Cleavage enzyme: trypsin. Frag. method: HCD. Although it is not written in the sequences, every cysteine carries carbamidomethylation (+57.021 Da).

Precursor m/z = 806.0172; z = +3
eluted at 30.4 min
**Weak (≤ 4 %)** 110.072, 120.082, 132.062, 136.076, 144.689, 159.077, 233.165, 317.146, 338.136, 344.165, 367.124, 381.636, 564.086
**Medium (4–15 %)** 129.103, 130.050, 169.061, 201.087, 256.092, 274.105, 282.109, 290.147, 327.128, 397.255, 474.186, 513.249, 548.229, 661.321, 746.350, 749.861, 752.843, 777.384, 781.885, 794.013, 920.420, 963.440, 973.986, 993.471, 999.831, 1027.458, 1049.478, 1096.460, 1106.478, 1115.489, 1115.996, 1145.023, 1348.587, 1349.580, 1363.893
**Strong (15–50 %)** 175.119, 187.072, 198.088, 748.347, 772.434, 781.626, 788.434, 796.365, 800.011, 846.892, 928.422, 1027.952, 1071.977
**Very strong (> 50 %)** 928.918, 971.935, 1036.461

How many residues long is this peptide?
The peptide is 22 residues long.

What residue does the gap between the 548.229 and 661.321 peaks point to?
The gap comes to 113.092. The residue that fits is leucine or isoleucine (L/I), residue mass 113.084.

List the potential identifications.
Q(+0.98)GSAESYTSRPSDSDVSLEEDR
Match confidence: 99%

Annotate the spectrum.
971.935 y17++, 1036.461 y18++, 928.918 y16++ isotope, 846.892 y15++, 928.422 y16++, 1071.977 y19++, 796.365 y14++, 748.347 y6+, 187.072 b2+, 1027.952 y18-NH3++, 175.119 y1+, 800.011 p-H2O+++, 327.128 b4-H2O+, 1115.996 y20++ isotope, 256.092 b3-H2O+, 1049.478 y9+, 1349.580 b13-H2O+, 1115.489 y20++, 752.843 y13++, 1027.458 y18-H2O++, 201.087 int. AE, 474.186 b5+, 290.147 y2+, 1348.587 y12+, 548.229 y4+, 274.105 b3+, 169.061 b2-H2O+, 661.321 y5+, 1106.478 y20-H2O++, 159.077 a2+, 136.076 Imm-Y